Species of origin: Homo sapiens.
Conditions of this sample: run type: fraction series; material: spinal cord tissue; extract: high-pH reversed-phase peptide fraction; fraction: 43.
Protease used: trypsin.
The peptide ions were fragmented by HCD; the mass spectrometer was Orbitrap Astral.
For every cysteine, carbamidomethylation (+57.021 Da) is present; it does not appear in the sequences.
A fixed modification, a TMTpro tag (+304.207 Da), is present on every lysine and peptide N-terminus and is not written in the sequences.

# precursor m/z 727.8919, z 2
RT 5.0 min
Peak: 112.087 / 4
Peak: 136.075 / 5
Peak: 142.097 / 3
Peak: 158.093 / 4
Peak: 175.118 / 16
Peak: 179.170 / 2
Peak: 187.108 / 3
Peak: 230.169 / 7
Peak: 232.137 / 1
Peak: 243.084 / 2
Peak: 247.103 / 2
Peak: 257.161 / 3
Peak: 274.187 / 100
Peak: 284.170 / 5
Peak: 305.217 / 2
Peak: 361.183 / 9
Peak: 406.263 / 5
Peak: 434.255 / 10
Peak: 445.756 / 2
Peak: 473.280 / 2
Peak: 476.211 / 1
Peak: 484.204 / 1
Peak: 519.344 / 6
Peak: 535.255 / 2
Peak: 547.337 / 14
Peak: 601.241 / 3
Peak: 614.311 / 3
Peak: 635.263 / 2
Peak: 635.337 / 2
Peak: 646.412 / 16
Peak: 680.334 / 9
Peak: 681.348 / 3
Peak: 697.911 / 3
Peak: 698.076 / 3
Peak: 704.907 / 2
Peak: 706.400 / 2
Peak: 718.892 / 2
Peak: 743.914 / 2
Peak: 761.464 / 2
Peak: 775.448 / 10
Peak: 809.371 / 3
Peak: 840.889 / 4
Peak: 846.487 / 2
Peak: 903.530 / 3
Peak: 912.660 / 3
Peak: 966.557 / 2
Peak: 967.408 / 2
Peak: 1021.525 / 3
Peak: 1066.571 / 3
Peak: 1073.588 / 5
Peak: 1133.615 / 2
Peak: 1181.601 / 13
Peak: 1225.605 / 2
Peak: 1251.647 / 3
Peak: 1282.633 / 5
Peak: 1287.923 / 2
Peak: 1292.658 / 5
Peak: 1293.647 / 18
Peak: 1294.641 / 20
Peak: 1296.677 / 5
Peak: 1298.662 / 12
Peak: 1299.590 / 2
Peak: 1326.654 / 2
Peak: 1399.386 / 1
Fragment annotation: 274.187 -> y2; 175.118 -> y1; 646.412 -> b3; 547.337 -> b2; 1181.601 -> b8; 434.255 -> b1; 775.448 -> b4; 680.334 -> y6; 519.344 -> a2; 406.263 -> a1; 136.075 -> imm. Y; 158.093 -> y1-17; 112.087 -> imm. R-17; 809.371 -> y7; 257.161 -> y2-17; 1066.571 -> b7; 1021.525 -> y9; 718.892 -> parent-18^2; 535.255 -> y4-17; 846.487 -> b5
Assignment: ELVEAGYDVR
Certainty: 99%
Other candidates: none in contention
Chemical formula: C58[13C]7H104N14[15N]2O21
Precursor error: -3.1 ppm
Bond coverage: 8 of 9
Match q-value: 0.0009